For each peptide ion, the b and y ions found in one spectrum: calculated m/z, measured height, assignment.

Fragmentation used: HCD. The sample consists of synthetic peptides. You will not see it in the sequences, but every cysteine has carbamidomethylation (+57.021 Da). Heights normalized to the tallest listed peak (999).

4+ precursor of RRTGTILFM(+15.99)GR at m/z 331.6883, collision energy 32
157.108	23	b2^2
175.119	500	y1
232.140	999	y2
236.143	37	b4^2
263.626	39	y4^2
286.667	917	b5^2
343.209	787	b6^2
379.176	409	y3
399.751	545	b7^2
473.285	113	b8^2
526.244	192	y4
572.326	103	b5
685.410	170	b6
798.494	44	b7

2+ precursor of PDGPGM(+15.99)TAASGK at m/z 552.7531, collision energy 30
204.134	150	y2
213.087	953	b2
270.108	300	b3
291.166	299	y3
362.203	202	y4
418.203	468	y9^2
446.713	779	y10^2
534.288	183	y6
738.345	283	y8
835.398	550	y9
892.419	999	y10
1007.446	783	y11

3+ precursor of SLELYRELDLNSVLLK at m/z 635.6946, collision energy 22
147.113	14	y1
201.123	285	b2
260.197	10	y2
330.166	109	b3
381.711	9	b6^2
443.250	34	b4
446.232	13	b7^2
502.774	13	b8^2
559.381	27	y5
560.288	35	b9^2
616.830	26	b10^2
650.385	46	y11^2
673.424	74	y6
673.851	10	b11^2
731.917	228	y12^2
786.508	40	y7
788.459	300	y13^2
823.443	11	b14^2
852.980	999	y14^2
891.457	28	b7
901.535	85	y8
1119.568	39	b9

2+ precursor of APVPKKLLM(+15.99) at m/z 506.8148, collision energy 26
166.053	120	y1
169.097	292	b2
268.166	280	b3
279.137	23	y2
365.218	7	b4
373.236	109	y6^2
392.221	9	y3
422.770	128	y7^2
424.292	16	b8^2
471.296	263	y8^2
520.316	28	y4
621.408	12	b6
648.411	25	y5
734.492	27	b7
745.464	999	y6
844.532	155	y7
847.576	90	b8
941.585	12	y8

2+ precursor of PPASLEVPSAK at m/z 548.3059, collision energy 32
147.113	534	y1
195.113	155	b2
218.150	178	y2
266.150	107	b3
402.235	614	y4
499.779	999	y10^2
501.303	87	y5
595.309	184	b6
630.346	103	y6
694.377	421	b7
830.462	342	y8
901.499	319	y9
949.499	140	b10
998.552	474	y10

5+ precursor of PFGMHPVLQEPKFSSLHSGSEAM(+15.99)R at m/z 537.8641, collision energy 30
175.119	179	y1
245.128	175	b2
285.628	310	b5^2
302.150	282	b3
383.689	201	b7^2
393.180	186	y11^3
393.191	186	y3
433.190	251	b4
440.231	182	b8^2
445.693	342	y8^2
504.260	298	b9^2
517.252	856	y14^3
522.234	148	y4
532.606	155	b14^3
560.267	102	y15^3
568.781	283	b10^2
570.249	893	b5
589.267	150	y11^2
599.312	117	b16^3
609.266	170	y5
640.648	501	y17^3
662.801	503	y12^2
666.288	450	y6
673.670	277	y18^3
674.008	210	b18^3
706.021	599	y19^3
726.849	163	y13^2
753.320	999	y7
766.370	169	b7
775.375	283	y14^2
841.922	237	b15^2
879.455	112	b8
960.468	117	y17^2
1136.556	122	b10

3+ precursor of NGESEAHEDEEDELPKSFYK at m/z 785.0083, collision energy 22
147.113	147	y1
172.072	247	b2
301.114	349	b3
385.216	355	y6^2
441.758	168	y7^2
506.279	223	y8^2
614.223	90	b11^2
628.314	141	y10^2
692.835	94	y11^2
725.285	134	b7
736.258	435	b13^2
750.349	261	y12^2
769.424	999	y6
814.870	119	y13^2
883.399	331	y14^2
918.918	364	y15^2
1026.955	867	y17^2
1091.477	114	y18^2
1103.956	126	b19^2
1126.578	120	y9

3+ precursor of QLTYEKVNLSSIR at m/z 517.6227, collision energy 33
175.119	228	y1
242.150	105	b2
343.198	22	b3
375.235	300	y3
458.782	330	y8^2
462.267	871	y4
523.304	236	y9^2
575.351	408	y5
604.835	313	y10^2
635.304	25	b5
655.359	548	y11^2
689.394	999	y6
788.462	576	y7
916.557	165	y8
1045.600	157	y9

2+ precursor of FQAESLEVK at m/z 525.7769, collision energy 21
147.113	31	y1
246.181	64	y2
276.134	628	b2
347.171	84	b3
375.224	17	y3
452.243	77	y8^2
476.214	25	b4
488.308	13	y4
563.246	3	b5
575.340	61	y5
676.330	4	b6
704.383	129	y6
775.420	999	y7
805.373	23	b7
903.478	40	y8

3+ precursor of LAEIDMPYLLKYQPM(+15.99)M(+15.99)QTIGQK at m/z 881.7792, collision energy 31
147.113	65	y1
185.128	882	b2
223.142	15	y4^2
275.171	30	y2
314.171	999	b3
332.193	323	y3
427.255	74	b4
445.277	94	y4
533.257	155	y9^2
542.282	167	b5
546.325	85	y5
673.323	49	b6
674.383	27	y6
742.865	81	y12^2
799.407	86	y13^2
821.419	49	y7
855.950	60	y14^2
933.439	20	b8
968.454	18	y8
986.008	478	y16^2
1046.523	19	b9
1051.528	125	y17^2
1065.507	378	y9
1100.030	17	b18^2
1109.041	157	y18^2
1165.583	76	y19^2
1193.565	68	y10
1230.105	47	y20^2
1265.623	58	y21^2
1356.629	129	y11
1484.724	67	y12
1597.808	31	y13

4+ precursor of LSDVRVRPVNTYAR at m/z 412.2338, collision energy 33
175.119	45	y1
201.123	6	b2
205.113	1	y3^2
246.156	23	y2
255.637	2	y4^2
312.659	1	y5^2
316.150	2	b3
362.193	1	y6^2
409.219	23	y3
410.719	6	y7^2
413.748	1	b7^2
444.262	999	y11^3
467.593	1	b12^3
482.604	58	y12^3
488.770	10	y8^2
491.272	2	b13^3
510.267	27	y4
511.615	555	y13^3
538.304	45	y9^2
568.830	9	b10^2
616.355	1	y10^2
619.354	2	b11^2
624.310	33	y5
723.378	5	y6
820.431	19	y7

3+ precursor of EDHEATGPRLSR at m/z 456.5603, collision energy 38
175.119	145	y1
245.077	9	b2
262.151	61	y2
314.698	33	y5^2
343.209	87	y6^2
382.136	73	b3
393.733	98	y7^2
429.251	747	y8^2
493.773	999	y9^2
511.178	14	b4
562.302	156	y10^2
582.215	8	b5
597.281	9	b11^2
619.815	25	y11^2
857.495	11	y8